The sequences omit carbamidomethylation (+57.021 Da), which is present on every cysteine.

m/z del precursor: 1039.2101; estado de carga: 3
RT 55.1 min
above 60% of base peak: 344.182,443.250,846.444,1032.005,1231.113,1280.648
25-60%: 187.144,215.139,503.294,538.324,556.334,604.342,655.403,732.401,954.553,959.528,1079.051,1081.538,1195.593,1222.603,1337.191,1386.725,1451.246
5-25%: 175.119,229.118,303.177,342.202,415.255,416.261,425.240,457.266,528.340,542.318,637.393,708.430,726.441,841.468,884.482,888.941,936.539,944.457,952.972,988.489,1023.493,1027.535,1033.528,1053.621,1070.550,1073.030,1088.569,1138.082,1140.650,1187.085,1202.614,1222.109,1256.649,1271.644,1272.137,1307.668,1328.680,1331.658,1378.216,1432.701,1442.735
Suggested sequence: TLEVLVADLVSAQKDTTENELNQTSLQR
Confidence: secure
Molecular formula: C131H223N37O50; Monoisotopic mass: 3114.6045 Da; Mass error: +1.3 ppm; Matched intensity: 98%; Bonds covered: 24 of 27
Identified fragments: 175.119 y1 | 187.144 a2 | 215.139 b2 | 229.118 internal EV | 303.177 y2 | 342.202 internal LEV | 344.182 b3 | 415.255 a4 | 416.261 y3 | 425.240 b4-H2O | 443.250 b4 | 503.294 y4 | 528.340 a5 | 538.324 b5-H2O | 556.334 b5 | 604.342 y5 | 637.393 b6-H2O | 655.403 b6 | 708.430 b7-H2O | 726.441 b7 | 732.401 y6 | 841.468 b8 | 846.444 y7 | 884.482 b17-NH3++ | 888.941 y15++ | 936.539 b9-H2O | 944.457 y16-NH3++ | 952.972 y16++ | 954.553 b9 | 959.528 y8 | 988.489 y17++ | 1023.493 y18-NH3++ | 1032.005 y18++ | 1033.528 parent-NH3+++ | 1053.621 b10 | 1070.550 y9-H2O | 1073.030 y19-NH3++ | 1079.051 b20++ | 1081.538 y19++ | 1088.569 y9 | 1138.082 y20++ | 1140.650 b11 | 1187.085 y21-NH3++ | 1195.593 y21++ | 1202.614 y10 | 1222.109 y22-H2O++ | 1222.603 y22-NH3++ | 1231.113 y22++ | 1256.649 b23++ | 1271.644 y23-H2O++ | 1272.137 y23-NH3++ | 1280.648 y23++ | 1328.680 y24-NH3++ | 1331.658 y11 | 1337.191 y24++ | 1378.216 y25-NH3++ | 1386.725 y25++ | 1432.701 y12 | 1442.735 y26-NH3++ | 1451.246 y26++

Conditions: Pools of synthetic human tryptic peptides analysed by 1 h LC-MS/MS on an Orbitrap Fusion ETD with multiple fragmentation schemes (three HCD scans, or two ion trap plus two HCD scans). Sample conditions: run type: standard. Fragmentation: HCD. Source: synthetic peptides.